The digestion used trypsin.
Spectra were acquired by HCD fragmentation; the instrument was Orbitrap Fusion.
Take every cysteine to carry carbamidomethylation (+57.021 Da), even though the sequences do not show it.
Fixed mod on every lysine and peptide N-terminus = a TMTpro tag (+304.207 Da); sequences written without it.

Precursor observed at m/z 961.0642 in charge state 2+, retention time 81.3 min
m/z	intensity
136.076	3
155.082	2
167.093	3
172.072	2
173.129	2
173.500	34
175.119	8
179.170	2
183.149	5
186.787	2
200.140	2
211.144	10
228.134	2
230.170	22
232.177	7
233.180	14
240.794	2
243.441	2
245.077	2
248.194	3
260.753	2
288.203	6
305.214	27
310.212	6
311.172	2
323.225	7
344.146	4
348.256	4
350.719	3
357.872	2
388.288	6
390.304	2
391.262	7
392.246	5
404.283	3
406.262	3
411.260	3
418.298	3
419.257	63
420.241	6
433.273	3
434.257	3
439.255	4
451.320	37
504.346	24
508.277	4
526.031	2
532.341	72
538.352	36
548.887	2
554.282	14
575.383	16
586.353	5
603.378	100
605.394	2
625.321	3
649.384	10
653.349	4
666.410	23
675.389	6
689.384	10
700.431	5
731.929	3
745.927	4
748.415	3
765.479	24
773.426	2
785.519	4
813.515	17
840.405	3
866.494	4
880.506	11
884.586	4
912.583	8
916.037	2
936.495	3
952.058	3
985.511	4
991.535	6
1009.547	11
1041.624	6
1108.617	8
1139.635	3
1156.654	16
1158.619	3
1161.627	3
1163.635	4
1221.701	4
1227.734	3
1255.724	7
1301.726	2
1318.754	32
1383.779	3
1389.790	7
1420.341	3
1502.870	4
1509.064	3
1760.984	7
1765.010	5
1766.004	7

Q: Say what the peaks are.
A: 451.320 y(1), 538.352 y(2), 666.410 y(3), 765.479 y(4), 880.506 y(5), 1009.547 y(6), 1108.617 y(7), 1221.701 y(8), 1318.754 y(9), 1389.790 y(10), 1502.870 y(11), 419.257 b(1), 532.341 b(2), 603.378 b(3), 700.431 b(4), 813.515 b(5), 912.583 b(6), 1041.624 b(7), 1156.654 b(8), 1255.724 b(9), 1383.779 b(10), 649.384 y(3)-NH3, 991.535 y(6)-H2O, 1301.726 y(9)-NH3, 586.353 b(3)-NH3, 1139.635 b(8)-NH3, 391.262 a(1), 504.346 a(2), 575.383 a(3), 785.519 a(5), 884.586 a(6), 1227.734 a(9), 952.058 parent-H2O 2+, 183.149 internal PL-CO, 200.140 internal VQ-CO, 211.144 internal PL, 228.134 internal VQ, 245.077 internal ED, 310.212 internal PLV, 344.146 internal VED, 439.255 internal PLVE, 554.282 internal PLVED, 653.349 internal PLVEDV, 305.214 intact tag

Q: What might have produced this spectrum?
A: NLAPLVEDVQSK
Reliability: secure

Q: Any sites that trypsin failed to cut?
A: Zero.

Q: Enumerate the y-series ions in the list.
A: y1, y2, y3, y4, y5, y6, y7, y8, y9, y10 and y11.

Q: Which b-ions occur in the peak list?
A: b1, b2, b3, b4, b5, b6, b7, b8, b9 and b10.

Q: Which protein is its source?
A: Apolipoprotein A-IV (Apoa4, P02651), residues 266 to 277.